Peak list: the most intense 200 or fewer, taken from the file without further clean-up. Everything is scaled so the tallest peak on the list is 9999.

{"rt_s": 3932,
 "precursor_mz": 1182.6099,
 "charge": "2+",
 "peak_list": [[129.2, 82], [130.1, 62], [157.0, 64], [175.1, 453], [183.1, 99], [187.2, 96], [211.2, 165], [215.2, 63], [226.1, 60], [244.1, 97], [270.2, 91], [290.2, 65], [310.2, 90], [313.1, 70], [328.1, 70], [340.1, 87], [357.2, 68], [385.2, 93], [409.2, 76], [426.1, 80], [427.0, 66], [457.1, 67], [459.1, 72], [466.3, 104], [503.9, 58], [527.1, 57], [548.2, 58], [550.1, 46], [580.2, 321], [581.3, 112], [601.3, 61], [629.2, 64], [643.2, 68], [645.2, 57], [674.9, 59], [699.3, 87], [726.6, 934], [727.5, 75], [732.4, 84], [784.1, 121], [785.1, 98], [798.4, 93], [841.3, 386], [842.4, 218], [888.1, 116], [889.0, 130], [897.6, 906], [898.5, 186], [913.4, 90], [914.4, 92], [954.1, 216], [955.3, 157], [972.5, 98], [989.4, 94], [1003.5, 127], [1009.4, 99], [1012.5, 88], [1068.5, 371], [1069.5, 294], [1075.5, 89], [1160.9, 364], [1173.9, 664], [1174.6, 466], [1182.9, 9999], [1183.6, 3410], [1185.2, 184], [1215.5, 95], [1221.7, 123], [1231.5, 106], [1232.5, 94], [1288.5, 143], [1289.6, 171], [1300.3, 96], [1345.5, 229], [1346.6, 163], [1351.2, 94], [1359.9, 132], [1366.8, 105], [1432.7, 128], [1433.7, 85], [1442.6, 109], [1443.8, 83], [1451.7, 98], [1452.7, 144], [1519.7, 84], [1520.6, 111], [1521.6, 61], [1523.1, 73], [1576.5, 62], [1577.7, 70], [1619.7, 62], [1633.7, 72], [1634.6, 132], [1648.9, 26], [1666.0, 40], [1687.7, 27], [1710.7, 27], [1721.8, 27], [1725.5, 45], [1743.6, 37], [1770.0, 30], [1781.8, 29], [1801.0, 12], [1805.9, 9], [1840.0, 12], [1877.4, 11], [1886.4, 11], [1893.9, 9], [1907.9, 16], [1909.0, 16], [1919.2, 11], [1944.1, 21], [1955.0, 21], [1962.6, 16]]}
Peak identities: 175.1 (y1), 290.2 (y2), 989.4 (y8), 1451.7 (y12), 726.6 (y12²⁺), 784.1 (y13²⁺), 1666.0 (y14), 897.6 (y15²⁺), 1075.5 (y18²⁺), 215.2 (b2), 328.1 (b3), 699.3 (b6), 798.4 (b7), 913.4 (b8), 1805.9 (b16), 157.0 (y1-H2O), 972.5 (y8-NH3), 1648.9 (y14-NH3), 310.2 (b3-H2O), 187.2 (a2), 1173.9 (parent-H2O²⁺), 1174.6 (parent-NH3²⁺)
Candidates:
- LTLQDQVDTLTFQSQSLRDR 99%
Modified residues: none
Formula: C100H166N30O36
Error: -1.2 ppm
Bond coverage: 10 of 19
Source protein: Microtubule-associated tumor suppressor candidate 2 homolog (Mtus2, Q3UHD3)
Protein's organism: Mus musculus
Residues whose order the peaks leave open: L1-T2, Q4-D5, T9-F12, Q13-S16, L17-R18

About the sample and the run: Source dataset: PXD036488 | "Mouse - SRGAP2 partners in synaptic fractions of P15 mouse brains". The material is from Mus musculus. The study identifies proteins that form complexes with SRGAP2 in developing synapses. Experimental condition: strain: Swiss; material: brain synaptic membrane fraction; time: postnatal day 15; extract: co-immunoprecipitation, on-bead tryptic digest. Proteins were subjected to digestion with trypsin. Acquisition details: instrument Orbitrap Fusion, fragmentation HCD. Fragment masses are of low resolution, good to about 0.5 m/z.